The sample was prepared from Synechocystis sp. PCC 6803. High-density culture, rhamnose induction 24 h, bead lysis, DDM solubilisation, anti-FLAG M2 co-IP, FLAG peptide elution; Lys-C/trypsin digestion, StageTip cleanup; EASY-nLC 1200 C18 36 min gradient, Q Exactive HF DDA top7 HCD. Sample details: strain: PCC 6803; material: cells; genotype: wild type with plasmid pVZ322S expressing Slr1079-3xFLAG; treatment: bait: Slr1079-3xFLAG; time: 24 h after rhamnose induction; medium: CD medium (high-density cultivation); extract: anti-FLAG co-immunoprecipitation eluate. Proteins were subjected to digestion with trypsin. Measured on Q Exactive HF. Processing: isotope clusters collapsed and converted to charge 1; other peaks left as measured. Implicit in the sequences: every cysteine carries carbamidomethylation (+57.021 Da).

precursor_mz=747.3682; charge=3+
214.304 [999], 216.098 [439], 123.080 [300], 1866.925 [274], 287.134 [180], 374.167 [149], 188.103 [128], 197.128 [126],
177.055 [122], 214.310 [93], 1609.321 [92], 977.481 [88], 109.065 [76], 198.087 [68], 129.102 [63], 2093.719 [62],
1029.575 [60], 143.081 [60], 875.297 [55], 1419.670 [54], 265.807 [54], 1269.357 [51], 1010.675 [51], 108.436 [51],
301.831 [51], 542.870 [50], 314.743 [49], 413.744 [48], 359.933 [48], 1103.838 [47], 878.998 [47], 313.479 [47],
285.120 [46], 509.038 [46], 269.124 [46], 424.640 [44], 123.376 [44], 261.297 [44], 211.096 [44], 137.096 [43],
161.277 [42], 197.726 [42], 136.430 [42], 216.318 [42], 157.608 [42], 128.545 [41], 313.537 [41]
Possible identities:
1) NTASPVYAGSTAESLRGTSAGSR, probability 0.60
2) something unlisted, probability 0.40
Explained peaks: {"y19": 1866.93, "y20(2+)": 977.48, "b2": 216.10, "b3": 287.13, "b4": 374.17, "y15-NH3": 1419.67, "b2-H2O": 198.09, "b3-H2O": 269.12, "a2": 188.10}